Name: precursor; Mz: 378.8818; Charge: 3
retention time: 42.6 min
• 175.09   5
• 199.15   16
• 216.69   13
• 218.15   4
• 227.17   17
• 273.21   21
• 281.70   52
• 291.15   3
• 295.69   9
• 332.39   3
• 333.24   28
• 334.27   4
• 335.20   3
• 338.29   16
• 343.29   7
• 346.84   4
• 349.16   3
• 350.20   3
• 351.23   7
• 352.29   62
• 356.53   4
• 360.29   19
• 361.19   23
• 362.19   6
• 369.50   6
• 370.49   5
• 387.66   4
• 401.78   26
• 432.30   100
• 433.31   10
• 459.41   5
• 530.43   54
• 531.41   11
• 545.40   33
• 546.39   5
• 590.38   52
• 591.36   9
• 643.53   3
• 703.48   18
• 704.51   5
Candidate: KQWFLVDAK
Probability: 0.99
Lower-ranked matches: -
Modified residues: none | Formula: C55H83N13O13 | Precursor mass error: +0.2 ppm | Intensity explained: 60% | Bond coverage: 5 of 8 | Observed mass: 1133.624 Da
Peak labels: 216.69 = y4++ | 218.15 = y2 | 273.21 = y5++ | 295.69 = b4++ | 333.24 = y3 | 343.29 = b5-H2O++ | 346.84 = y6++ | 352.29 = b5++ | 401.78 = b6++ | 432.30 = y4 | 433.31 = y4 13C | 459.41 = b7++ | 545.40 = y5 | 546.39 = y5 13C | 590.38 = b4 | 591.36 = b4 13C | 703.48 = b5 | 704.51 = b5 13C

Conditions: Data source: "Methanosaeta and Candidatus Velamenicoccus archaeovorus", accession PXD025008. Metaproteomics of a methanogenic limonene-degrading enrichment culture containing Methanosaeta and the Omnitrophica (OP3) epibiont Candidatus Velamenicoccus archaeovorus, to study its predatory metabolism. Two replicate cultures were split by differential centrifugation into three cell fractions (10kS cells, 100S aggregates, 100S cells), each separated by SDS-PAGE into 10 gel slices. Experimental condition: run type: fraction series; organism: Methanosaeta and Candidatus Velamenicoccus archaeovorus (enrichment culture); material: cells; medium: methanogenic medium with limonene as carbon source; fraction: gel slice 10. Enzymatic digestion was performed using trypsin. Fragmentation was carried out by CID, with LTQ Orbitrap Velos as the instrument. Expect fragment mass errors of up to 0.5 m/z.